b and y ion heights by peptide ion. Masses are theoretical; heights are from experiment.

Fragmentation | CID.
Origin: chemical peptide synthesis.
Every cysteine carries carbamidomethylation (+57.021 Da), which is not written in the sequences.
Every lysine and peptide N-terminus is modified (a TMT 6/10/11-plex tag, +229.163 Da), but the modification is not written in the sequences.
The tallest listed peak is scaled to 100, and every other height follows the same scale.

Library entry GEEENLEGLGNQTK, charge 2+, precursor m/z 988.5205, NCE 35
m/z 287.1917: 2 (b(1))
m/z 376.2757: 18 (y(1))
m/z 416.2343: 15 (b(2))
m/z 477.3234: 15 (y(2))
m/z 545.2769: 26 (b(3))
m/z 605.3820: 11 (y(3))
m/z 674.3195: 27 (b(4))
m/z 719.4249: 14 (y(4))
m/z 776.4464: 61 (y(5))
m/z 788.3624: 46 (b(5))
m/z 889.5305: 17 (y(6))
m/z 901.4465: 43 (b(6))
m/z 946.5519: 100 (y(7))
m/z 1030.4890: 84 (b(7))
m/z 1075.5945: 31 (y(8))
m/z 1087.5105: 32 (b(8))
m/z 1188.6786: 20 (y(9))
m/z 1200.5946: 39 (b(9))
m/z 1257.6160: 11 (b(10))
m/z 1302.7214: 23 (y(10))
m/z 1371.6589: 14 (b(11))
m/z 1431.7640: 13 (y(11))
m/z 1499.7175: 9 (b(12))
m/z 1560.8066: 7 (y(12))
m/z 1600.7653: 10 (b(13))
m/z 1689.8492: 1 (y(13))

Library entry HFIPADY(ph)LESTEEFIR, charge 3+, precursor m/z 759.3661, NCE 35
m/z 282.6606: 2 (y(4) 2+)
m/z 288.2030: 5 (y(2))
m/z 314.1944: 1 (b(3) 2+)
m/z 362.7208: 1 (b(4) 2+)
m/z 367.2291: 2 (b(1))
m/z 397.7058: 1 (y(6) 2+)
m/z 398.2394: 4 (b(5) 2+)
m/z 435.2714: 12 (y(3))
m/z 441.2218: 2 (y(7) 2+)
m/z 455.7528: 6 (b(6) 2+)
m/z 505.7431: 4 (y(8) 2+)
m/z 514.2975: 9 (b(2))
m/z 562.2852: 5 (y(9) 2+)
m/z 564.3140: 20 (y(4))
m/z 577.2677: 39 (b(7) 2+)
m/z 627.3816: 78 (b(3))
m/z 633.8097: 28 (b(8) 2+)
m/z 683.8000: 5 (y(10) 2+)
m/z 693.3566: 33 (y(5))
m/z 698.3310: 100 (b(9) 2+)
m/z 724.4344: 19 (b(4))
m/z 741.3134: 57 (y(11) 2+)
m/z 741.8470: 46 (b(10) 2+)
m/z 776.8320: 4 (y(12) 2+)
m/z 792.3708: 4 (b(11) 2+)
m/z 794.4043: 23 (y(6))
m/z 795.4715: 14 (b(5))
m/z 825.3584: 95 (y(13) 2+)
m/z 856.8922: 12 (b(12) 2+)
m/z 881.4363: 51 (y(7))
m/z 910.4984: 6 (b(6))
m/z 921.4135: 37 (b(13) 2+)
m/z 955.4346: 6 (y(15) 2+)
m/z 994.9476: 47 (b(14) 2+)
m/z 1010.4789: 32 (y(8))
m/z 1051.4897: 67 (b(15) 2+)
m/z 1123.5630: 5 (y(9))
m/z 1153.5281: 4 (b(7))
m/z 1266.6122: 3 (b(8))
m/z 1366.5927: 2 (y(10))
m/z 1395.6548: 2 (b(9))
m/z 1481.6196: 2 (y(11))
m/z 1482.6868: 1 (b(10))

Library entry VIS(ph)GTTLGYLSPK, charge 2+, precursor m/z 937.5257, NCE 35
m/z 329.2386: 18 (b(1))
m/z 376.2757: 33 (y(1))
m/z 442.3227: 16 (b(2))
m/z 473.3285: 100 (y(2))
m/z 503.8104: 5 (y(7) 2+)
m/z 560.3605: 43 (y(3))
m/z 609.3210: 3 (b(3))
m/z 633.3688: 7 (y(10) 2+)
m/z 666.3425: 2 (b(4))
m/z 673.4446: 30 (y(4))
m/z 716.8680: 2 (y(11) 2+)
m/z 767.3902: 5 (b(5))
m/z 773.4100: 3 (y(12) 2+)
m/z 836.5079: 19 (y(5))
m/z 868.4379: 6 (b(6))
m/z 893.5294: 92 (y(6))
m/z 981.5219: 3 (b(7))
m/z 1006.6135: 22 (y(7))
m/z 1038.5433: 5 (b(8))
m/z 1107.6611: 18 (y(8))
m/z 1201.6067: 14 (b(9))
m/z 1208.7089: 6 (y(9))
m/z 1265.7302: 52 (y(10))
m/z 1314.6908: 19 (b(10))
m/z 1401.7228: 7 (b(11))
m/z 1432.7286: 7 (y(11))
m/z 1498.7756: 5 (b(12))
m/z 1545.8127: 3 (y(12))

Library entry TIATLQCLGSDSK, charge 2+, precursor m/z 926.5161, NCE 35
m/z 331.2179: 16 (b(1))
m/z 376.2757: 10 (y(1))
m/z 444.3019: 26 (b(2))
m/z 463.3078: 100 (y(2))
m/z 515.3391: 36 (b(3))
m/z 578.3347: 9 (y(3))
m/z 616.3867: 37 (b(4))
m/z 665.3668: 13 (y(4))
m/z 704.8688: 3 (y(11) 2+)
m/z 722.3882: 55 (y(5))
m/z 729.4708: 30 (b(5))
m/z 761.4108: 1 (y(12) 2+)
m/z 835.4723: 30 (y(6))
m/z 857.5294: 42 (b(6))
m/z 995.5029: 44 (y(7))
m/z 1017.5601: 24 (b(7))
m/z 1123.5615: 33 (y(8))
m/z 1130.6440: 24 (b(8))
m/z 1187.6655: 11 (b(9))
m/z 1236.6455: 28 (y(9))
m/z 1274.6976: 7 (b(10))
m/z 1337.6932: 34 (y(10))
m/z 1389.7245: 63 (b(11))
m/z 1408.7303: 31 (y(11))
m/z 1476.7566: 5 (b(12))
m/z 1521.8145: 13 (y(12))

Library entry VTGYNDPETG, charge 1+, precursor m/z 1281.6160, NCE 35
m/z 430.2863: 1 (b(2))
m/z 487.3078: 1 (b(3))
m/z 650.3711: 4 (b(4))
m/z 764.4140: 6 (b(5))
m/z 879.4410: 100 (b(6))
m/z 953.3847: 2 (y(9))
m/z 1105.5364: 6 (b(8))
m/z 1206.5840: 4 (b(9))

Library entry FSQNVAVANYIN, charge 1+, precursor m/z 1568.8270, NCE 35
m/z 464.2707: 2 (b(2))
m/z 592.3292: 8 (b(3))
m/z 706.3721: 39 (b(4))
m/z 805.4406: 58 (b(5))
m/z 876.4777: 83 (b(6))
m/z 975.5461: 100 (b(7))
m/z 977.5051: 1 (y(9))
m/z 1046.5833: 52 (b(8))
m/z 1160.6261: 51 (b(9))
m/z 1323.6895: 86 (b(10))
m/z 1436.7736: 91 (b(11))

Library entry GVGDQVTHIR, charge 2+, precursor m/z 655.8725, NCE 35
m/z 287.1917: 8 (b(1))
m/z 288.2030: 4 (y(2))
m/z 386.2601: 9 (b(2))
m/z 425.2619: 6 (y(3))
m/z 434.7354: 4 (y(7) 2+)
m/z 443.2816: 6 (b(3))
m/z 512.2747: 19 (b(8) 2+)
m/z 512.7803: 3 (y(9) 2+)
m/z 526.3096: 8 (y(4))
m/z 558.3085: 100 (b(4))
m/z 568.8167: 16 (b(9) 2+)
m/z 686.3671: 9 (b(5))
m/z 753.4366: 91 (y(6))
m/z 785.4355: 15 (b(6))
m/z 868.4636: 14 (y(7))
m/z 886.4832: 19 (b(7))
m/z 925.4850: 18 (y(8))
m/z 1023.5421: 14 (b(8))
m/z 1024.5535: 10 (y(9))
m/z 1136.6261: 18 (b(9))